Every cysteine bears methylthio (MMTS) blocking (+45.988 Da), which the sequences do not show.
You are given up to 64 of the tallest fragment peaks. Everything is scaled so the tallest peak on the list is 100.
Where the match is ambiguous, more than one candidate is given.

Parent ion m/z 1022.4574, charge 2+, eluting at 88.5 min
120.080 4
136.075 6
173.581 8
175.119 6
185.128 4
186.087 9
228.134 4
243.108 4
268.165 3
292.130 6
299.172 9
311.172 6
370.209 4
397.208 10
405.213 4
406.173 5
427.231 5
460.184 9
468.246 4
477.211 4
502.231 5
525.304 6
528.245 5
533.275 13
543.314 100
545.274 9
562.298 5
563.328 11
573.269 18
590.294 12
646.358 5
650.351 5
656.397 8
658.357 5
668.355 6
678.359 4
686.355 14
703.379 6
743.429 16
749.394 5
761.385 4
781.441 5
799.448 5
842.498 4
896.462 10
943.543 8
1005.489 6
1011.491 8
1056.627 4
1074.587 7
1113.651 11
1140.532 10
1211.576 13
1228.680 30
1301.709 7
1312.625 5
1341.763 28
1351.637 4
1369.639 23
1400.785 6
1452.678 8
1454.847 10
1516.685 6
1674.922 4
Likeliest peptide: GQNDLM(ox)GTAEDFADQFLR
Confidence: 0.99
PTMs: oxidation on M6
Chemical formula: C86H130N24O32S
Precursor error: -0.1 ppm
Intensity explained: 22%
Bonds covered: 12 of 17
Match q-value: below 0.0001
Organism: Mus musculus
Neutral mass: 2042.900 Da
Order taken from the database: G1-Q2, N3-L5, Q15-L17
Assignments:
175.119  y1
563.328  y4
678.359  y5
749.394  y6
896.462  y7
1011.491  y8
1140.532  y9
1211.576  y10
1312.625  y11
1369.639  y12
1516.685  y13
186.087  b2
528.245  b5
1351.637  y12-H2O
1452.678  y13-CH4SO
120.080  imm. F
Looks chimeric with: VFSPNVVNLTLVDLPGMTK, charge 2, m/z 1022.57; its peaks: y5 533.275, b5 545.274, y6 646.358, y7 761.385, y10 1074.587, y12 1301.709, y13 1400.785

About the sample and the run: Taxonomy: Mus musculus. Lacrimal glands lysed in 8 M urea buffer, sonicated; 200 µg protein digested with trypsin/Lys-C on S-Trap; nanoLC (C18, 120 min gradient) on Orbitrap Fusion, DDA top-20 HCD, label-free quantitation. Sample conditions: material: lacrimal gland; strain: NOR/LtJ (NOD-derived); health: Sjögren's disease model (dry eye); time: 38 weeks of age; extract: urea lysate, S-Trap tryptic digest. Peptides were produced with trypsin as the protease. The measurements used Orbitrap Fusion ETD as the mass spectrometer and HCD for fragmentation.